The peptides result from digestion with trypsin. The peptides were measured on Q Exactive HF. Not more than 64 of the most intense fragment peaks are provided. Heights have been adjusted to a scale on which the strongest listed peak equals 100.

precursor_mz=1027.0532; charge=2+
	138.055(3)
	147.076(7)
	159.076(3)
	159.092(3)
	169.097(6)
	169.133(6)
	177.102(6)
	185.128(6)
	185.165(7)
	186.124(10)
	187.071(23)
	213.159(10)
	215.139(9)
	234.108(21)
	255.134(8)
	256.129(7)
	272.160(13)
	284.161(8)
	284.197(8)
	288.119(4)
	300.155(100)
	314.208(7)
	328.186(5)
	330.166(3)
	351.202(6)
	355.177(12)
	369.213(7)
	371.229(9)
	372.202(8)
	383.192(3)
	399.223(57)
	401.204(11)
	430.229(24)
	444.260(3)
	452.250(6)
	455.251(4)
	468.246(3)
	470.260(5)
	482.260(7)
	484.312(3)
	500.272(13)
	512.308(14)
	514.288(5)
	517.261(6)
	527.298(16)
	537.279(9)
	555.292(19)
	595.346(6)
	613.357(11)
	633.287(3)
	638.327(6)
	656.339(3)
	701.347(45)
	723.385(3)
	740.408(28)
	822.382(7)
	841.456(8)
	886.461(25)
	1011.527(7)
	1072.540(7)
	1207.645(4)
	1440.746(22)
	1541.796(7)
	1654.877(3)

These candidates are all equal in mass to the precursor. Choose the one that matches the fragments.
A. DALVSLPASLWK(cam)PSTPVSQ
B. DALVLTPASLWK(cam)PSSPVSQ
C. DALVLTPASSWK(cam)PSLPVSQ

Answer: B

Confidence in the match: 90%
Fragment matches:
y1 147.076
a2 159.076
W immonium 159.092
int(PA) 169.097
int(AL) 185.128
int(LV-CO) 185.165
b2 187.071
int(LV) 213.159
int(LT) 215.139
y2 234.108
int(PAS) 256.129
a3 272.160
int(SPV) 284.161
int(ALV) 284.197
b3 300.155
int(VLT) 314.208
int(PASL) 369.213
a4 371.229
int(WK(cam)) 372.202
b4 399.223
y4 430.229
int(PSSPV) 468.246
a5 484.312
b5 512.308
y5 517.261
int(PASLW) 555.292
b6-H2O 595.346
b6 613.357
y7 701.347
int(PASLWK(cam)) 740.408
y8 886.461
y9 1072.540
y13 1440.746
y14 1541.796
y15 1654.877